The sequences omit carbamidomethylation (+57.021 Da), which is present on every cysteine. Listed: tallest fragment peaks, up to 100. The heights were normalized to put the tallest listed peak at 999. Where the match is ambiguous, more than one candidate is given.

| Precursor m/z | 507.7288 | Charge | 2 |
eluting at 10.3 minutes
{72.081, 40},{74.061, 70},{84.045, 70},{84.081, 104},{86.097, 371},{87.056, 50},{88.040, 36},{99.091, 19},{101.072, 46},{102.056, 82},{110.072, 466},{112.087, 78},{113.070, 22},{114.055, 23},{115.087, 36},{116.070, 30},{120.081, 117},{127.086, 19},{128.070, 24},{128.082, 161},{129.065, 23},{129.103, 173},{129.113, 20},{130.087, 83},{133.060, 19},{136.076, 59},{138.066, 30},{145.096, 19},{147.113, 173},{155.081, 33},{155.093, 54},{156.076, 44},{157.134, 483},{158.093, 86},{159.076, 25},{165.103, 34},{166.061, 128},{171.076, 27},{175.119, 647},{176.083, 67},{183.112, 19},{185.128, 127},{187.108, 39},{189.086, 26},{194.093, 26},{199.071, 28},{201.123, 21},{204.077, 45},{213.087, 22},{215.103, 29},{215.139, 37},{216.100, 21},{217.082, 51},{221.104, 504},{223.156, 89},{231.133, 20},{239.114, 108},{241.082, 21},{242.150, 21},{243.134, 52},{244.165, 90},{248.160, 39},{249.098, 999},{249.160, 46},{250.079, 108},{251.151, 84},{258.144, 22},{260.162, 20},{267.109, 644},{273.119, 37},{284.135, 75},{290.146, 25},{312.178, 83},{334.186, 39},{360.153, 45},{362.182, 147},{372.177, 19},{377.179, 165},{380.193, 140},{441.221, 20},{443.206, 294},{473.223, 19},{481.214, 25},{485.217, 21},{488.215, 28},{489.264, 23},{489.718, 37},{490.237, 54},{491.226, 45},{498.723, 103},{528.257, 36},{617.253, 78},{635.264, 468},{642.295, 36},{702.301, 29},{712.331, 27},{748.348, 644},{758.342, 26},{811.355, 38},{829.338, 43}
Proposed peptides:
* EHLEESDR (99%)
Theoretical neutral mass: 1013.4414 Da; Bond coverage: 6 of 7; Protein's organism: Caenorhabditis elegans; Residues whose order the peaks leave open: none
Peak identities:
  175.119 y1
  290.146 y2
  377.179 y3
  635.264 y5
  748.348 y6
  443.206 y7^2
  267.109 b2
  380.193 b3
  158.093 y1-NH3
  273.119 y2-NH3
  360.153 y3-NH3
  488.215 y4-H2O
  617.253 y5-H2O
  249.098 b2-H2O
  362.182 b3-H2O
  491.226 b4-H2O
  102.056 a1
  239.114 a2
  498.723 prec-H2O^2
  189.086 internal ES-CO
  199.071 internal ES-H2O
  215.139 internal LE-CO
  217.082 internal ES
  223.156 internal HL-CO
  243.134 internal LE
  251.151 internal HL
  372.177 internal LEE
  84.045 E-H2O immonium
  86.097 L/I immonium
  88.040 D immonium
  110.072 H immonium
  112.087 R-NH3 immonium
  129.113 R immonium

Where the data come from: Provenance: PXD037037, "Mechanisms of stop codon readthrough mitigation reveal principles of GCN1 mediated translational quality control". The study's record names Caenorhabditis elegans and Homo sapiens. Peptides were generated by digestion with trypsin. Acquisition: HCD on Q Exactive HF.